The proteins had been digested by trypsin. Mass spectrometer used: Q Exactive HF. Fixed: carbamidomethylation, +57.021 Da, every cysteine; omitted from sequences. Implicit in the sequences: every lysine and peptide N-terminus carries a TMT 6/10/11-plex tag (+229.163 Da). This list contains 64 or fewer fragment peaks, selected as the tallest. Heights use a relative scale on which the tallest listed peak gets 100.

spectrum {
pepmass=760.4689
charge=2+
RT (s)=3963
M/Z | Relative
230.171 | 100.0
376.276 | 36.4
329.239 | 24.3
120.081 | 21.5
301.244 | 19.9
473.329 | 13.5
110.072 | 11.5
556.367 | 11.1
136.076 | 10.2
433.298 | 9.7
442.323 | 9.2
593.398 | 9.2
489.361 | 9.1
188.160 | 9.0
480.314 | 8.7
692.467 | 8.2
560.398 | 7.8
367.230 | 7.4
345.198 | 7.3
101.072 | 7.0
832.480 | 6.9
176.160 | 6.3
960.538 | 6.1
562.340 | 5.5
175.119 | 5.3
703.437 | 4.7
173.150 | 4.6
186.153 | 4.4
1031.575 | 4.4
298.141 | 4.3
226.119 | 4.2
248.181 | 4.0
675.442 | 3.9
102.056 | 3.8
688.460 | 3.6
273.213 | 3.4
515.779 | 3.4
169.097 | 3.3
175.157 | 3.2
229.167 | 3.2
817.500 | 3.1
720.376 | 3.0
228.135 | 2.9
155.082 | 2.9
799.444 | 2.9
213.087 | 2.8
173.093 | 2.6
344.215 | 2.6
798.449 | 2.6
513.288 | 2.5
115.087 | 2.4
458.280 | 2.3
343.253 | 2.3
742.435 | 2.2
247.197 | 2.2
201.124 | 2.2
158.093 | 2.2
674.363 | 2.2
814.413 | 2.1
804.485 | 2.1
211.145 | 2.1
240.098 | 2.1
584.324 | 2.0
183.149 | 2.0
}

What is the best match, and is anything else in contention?
VLNFEQAIK, almost certain

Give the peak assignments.
Q immonium at 101.072 | E immonium at 102.056 | F immonium at 120.081 | tag ion at 230.171 | a1 at 301.244 | b1 at 329.239 | y1 at 376.276 | b2 at 442.323 | y2 at 489.361 | b3 at 556.367 | y3 at 560.398 | a4 at 675.442 | y4 at 688.460 | b4 at 703.437 | a5 at 804.485 | y5 at 817.500 | b5 at 832.480 | b6 at 960.538 | b7 at 1031.575

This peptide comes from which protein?
N-alpha-acetyltransferase 35, NatC auxiliary subunit (Naa35, Q6PHQ8), residues 83 to 91.

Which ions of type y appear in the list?
y1, y2, y3, y4 and y5.

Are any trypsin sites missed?
The peptide contains none.